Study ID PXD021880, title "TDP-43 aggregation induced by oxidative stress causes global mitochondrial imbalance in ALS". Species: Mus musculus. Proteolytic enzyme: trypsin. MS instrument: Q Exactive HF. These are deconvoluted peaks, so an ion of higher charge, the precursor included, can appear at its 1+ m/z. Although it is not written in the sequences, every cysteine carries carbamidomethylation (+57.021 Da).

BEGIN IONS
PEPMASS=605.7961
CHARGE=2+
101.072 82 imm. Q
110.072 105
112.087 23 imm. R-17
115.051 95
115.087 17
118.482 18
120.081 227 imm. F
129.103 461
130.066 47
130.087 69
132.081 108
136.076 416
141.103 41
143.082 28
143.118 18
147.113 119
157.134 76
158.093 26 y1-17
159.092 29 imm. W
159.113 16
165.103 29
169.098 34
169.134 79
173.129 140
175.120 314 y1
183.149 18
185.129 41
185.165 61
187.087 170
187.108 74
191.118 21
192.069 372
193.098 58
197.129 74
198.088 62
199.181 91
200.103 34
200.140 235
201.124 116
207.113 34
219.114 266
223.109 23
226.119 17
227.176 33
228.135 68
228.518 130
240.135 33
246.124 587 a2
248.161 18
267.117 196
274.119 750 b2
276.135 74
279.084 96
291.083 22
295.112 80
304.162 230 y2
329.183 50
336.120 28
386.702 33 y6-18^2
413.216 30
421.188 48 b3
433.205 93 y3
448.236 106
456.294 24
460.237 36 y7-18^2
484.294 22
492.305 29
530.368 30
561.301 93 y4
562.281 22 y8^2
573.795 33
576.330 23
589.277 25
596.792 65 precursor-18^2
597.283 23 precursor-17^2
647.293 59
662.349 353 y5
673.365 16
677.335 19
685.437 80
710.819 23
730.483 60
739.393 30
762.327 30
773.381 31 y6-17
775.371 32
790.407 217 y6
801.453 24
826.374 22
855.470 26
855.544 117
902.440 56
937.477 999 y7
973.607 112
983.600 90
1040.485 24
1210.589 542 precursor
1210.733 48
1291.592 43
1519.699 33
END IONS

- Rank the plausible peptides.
  1. SWFQTKEER (prob. 99%)

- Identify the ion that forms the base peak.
  Assignment for m/z 937.477: y7, i.e. the last 7 residues (FQTKEER), charge 1+.

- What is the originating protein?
  Probable ATP-dependent RNA helicase DDX27 (Ddx27, Q921N6), residues 617 to 625.